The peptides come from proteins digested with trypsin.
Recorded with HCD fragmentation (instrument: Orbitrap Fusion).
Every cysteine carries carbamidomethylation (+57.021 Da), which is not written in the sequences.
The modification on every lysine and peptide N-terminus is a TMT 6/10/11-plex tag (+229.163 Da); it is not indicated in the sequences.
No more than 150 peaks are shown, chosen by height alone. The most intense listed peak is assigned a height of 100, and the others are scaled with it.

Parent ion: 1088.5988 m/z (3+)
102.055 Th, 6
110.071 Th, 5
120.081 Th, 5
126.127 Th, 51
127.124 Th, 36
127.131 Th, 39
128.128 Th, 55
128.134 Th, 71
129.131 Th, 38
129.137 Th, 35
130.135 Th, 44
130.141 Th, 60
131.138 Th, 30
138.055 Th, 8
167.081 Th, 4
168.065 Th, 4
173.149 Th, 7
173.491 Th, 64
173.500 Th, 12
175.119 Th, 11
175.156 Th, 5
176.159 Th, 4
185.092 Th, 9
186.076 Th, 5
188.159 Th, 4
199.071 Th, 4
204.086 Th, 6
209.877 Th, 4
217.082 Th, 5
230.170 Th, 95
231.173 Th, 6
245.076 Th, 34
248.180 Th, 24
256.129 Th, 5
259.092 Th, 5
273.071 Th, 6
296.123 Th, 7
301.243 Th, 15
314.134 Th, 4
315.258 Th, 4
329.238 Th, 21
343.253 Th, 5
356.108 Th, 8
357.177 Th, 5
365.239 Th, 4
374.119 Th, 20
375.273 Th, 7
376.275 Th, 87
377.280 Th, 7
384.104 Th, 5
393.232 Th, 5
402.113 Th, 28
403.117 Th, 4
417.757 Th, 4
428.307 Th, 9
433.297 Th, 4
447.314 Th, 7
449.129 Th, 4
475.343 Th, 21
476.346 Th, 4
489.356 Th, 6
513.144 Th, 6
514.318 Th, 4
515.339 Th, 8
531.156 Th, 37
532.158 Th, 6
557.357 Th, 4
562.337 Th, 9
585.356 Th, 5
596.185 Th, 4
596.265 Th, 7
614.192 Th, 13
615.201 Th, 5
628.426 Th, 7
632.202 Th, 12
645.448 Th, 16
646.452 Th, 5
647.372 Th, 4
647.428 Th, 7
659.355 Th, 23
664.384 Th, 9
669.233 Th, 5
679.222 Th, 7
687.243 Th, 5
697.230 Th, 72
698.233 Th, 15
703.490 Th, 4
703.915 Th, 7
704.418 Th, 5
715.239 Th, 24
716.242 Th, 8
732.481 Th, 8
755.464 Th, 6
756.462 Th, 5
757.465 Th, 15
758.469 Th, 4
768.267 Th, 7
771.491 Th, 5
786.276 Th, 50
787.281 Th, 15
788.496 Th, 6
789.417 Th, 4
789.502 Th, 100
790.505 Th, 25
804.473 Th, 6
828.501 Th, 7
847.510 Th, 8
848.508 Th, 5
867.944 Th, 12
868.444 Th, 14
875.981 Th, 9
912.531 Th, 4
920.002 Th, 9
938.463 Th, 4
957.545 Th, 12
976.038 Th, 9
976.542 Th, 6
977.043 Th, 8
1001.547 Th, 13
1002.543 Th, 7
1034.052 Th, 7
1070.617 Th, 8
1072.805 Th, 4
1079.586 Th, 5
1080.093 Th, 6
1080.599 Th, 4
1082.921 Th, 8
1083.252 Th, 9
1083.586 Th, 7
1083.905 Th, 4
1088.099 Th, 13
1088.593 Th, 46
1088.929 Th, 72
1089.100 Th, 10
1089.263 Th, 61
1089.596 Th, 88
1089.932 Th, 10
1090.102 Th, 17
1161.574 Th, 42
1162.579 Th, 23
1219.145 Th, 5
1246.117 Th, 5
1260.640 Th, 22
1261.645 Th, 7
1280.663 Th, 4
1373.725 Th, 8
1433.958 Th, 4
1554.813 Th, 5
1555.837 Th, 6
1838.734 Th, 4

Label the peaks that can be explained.
376.28 (y1 +K) | 447.31 (y2 +A) | 647.43 (y4 +SL) | 847.51 (y6 +EA) | 703.92 (y9++ +SKD) | 875.98 (y12++ +SQE) | 976.04 (y14++ +IS) | 329.24 (b1 +V) | 428.31 (b2 +V) | 515.34 (b3 +S) | 628.43 (b4 +L) | 757.47 (b5 +E) | 828.50 (b6 +A) | 957.55 (b7 +E) | 301.24 (a1) | 1082.92 (prec-NH3+++) | 1088.59 (prec+++) | 102.06 (imm. E) | 230.17 (cleaved tag) | 126.13 (reporter ion) | 127.12 (reporter ion) | 127.13 (reporter ion) | 128.13 (reporter ion) | 128.13 (reporter ion) | 129.13 (reporter ion) | 129.14 (reporter ion) | 130.14 (reporter ion) | 130.14 (reporter ion) | 131.14 (reporter ion) | 231.17 (cleaved tag iso1) | 377.28 (y1 iso1) | 704.42 (y9++ iso1) | 758.47 (b5 iso1) | 848.51 (y6 iso1) | 976.54 (y14++ iso1) | 977.04 (y14++ iso2) | 1083.25 (prec-NH3+++ iso1) | 1083.59 (prec-NH3+++ iso2) | 1088.93 (prec+++ iso1) | 1089.26 (prec+++ iso2) | 1089.60 (prec+++ iso3)

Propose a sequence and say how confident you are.
VVSLEAELQDISSQESKDEASLAK
Conf.: 99%

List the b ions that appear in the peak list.
b1, b2, b3, b4, b5, b6 and b7.

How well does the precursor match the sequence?
Calculated m/z: 1088.5990; error: -0.2 ppm.

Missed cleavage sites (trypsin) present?
1 (after K17).

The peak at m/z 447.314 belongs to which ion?
mz=447.314; ion=y2; description=the last 2 residues (AK), charge 1+